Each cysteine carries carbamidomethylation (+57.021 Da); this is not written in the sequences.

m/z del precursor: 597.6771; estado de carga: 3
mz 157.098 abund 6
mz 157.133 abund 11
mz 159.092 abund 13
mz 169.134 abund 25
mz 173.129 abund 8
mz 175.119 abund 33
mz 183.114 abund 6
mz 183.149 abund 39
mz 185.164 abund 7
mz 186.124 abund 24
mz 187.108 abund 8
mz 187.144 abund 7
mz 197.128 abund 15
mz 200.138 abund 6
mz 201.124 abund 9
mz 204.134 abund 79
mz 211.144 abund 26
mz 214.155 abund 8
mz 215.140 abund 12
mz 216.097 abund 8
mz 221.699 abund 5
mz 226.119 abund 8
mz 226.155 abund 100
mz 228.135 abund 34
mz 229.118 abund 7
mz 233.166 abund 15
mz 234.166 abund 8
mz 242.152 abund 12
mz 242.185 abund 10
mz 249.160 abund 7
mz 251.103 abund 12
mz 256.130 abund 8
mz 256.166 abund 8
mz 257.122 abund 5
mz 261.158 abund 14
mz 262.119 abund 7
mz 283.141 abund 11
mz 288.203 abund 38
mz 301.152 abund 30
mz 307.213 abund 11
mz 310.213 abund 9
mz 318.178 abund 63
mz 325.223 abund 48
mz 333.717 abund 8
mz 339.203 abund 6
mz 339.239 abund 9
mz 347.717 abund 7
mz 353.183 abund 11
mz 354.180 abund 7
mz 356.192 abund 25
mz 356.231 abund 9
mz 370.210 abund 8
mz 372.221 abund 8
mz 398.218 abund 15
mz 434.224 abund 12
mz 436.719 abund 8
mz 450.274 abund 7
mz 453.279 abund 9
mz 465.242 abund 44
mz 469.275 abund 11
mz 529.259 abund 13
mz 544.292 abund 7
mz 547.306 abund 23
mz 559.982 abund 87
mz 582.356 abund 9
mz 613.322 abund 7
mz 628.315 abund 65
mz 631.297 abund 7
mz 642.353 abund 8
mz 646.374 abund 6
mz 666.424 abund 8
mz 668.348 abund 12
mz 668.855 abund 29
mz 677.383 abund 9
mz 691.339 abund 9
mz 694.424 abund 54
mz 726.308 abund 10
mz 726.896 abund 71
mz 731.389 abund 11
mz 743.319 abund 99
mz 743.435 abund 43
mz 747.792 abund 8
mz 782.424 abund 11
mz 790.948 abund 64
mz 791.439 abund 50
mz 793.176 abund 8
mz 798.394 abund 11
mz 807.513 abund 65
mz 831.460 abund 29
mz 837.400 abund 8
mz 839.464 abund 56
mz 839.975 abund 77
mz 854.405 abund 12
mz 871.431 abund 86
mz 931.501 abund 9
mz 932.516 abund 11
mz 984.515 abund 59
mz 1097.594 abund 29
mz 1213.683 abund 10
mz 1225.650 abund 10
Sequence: IPKVQQLLKDYFNGK
Reliability: very high, 99%
Calculated mass: 1790.0091 Da | Matched intensity: 61% | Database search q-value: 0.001 | Residues the ladder does not order: V4-Q5, K9-D10, G14-K15
Labelled peaks: y2 +GK at 204.134 | y3 +N at 318.178 | y4 +F at 465.242 | y5 +Y at 628.315 | y7 +KD at 871.431 | y8 +L at 984.515 | y9 +L at 1097.594 | y10 +Q at 1225.650 | y10(2+) at 613.322 | y12(2+) +VQ at 726.896 | y13(2+) +K at 790.948 | y14(2+) +P at 839.464 | y14(3+) at 559.982 | b2 +IP at 211.144 | b3 +K at 339.239 | b6 +VQQ at 694.424 | b6(2+) at 347.717 | b7 +L at 807.513 | b10(2+) +LKD at 582.356 | y2-H2O at 186.124 | y2-NH3 at 187.108 | y3-NH3 at 301.152 | y6-NH3 at 726.308 | y7-NH3 at 854.405 | y11-H2O(2+) at 668.348 | y11-NH3(2+) at 668.855 | y13-NH3(2+) at 782.424 | b6-NH3(2+) at 339.203 | a2 at 183.149 | VQ-CO internal at 200.138 | QL-CO internal at 214.155 | PK internal at 226.155 | VQ internal at 228.135 | QL internal at 242.152 | LK internal at 242.185 | QQ internal at 257.122 | FN internal at 262.119 | PKV internal at 325.223 | VQQ internal at 356.192 | KVQ internal at 356.231 | QQL internal at 370.210 | PKVQ internal at 453.279 | VQQL internal at 469.275

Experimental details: The protease here was trypsin. These are HCD spectra acquired on Q Exactive.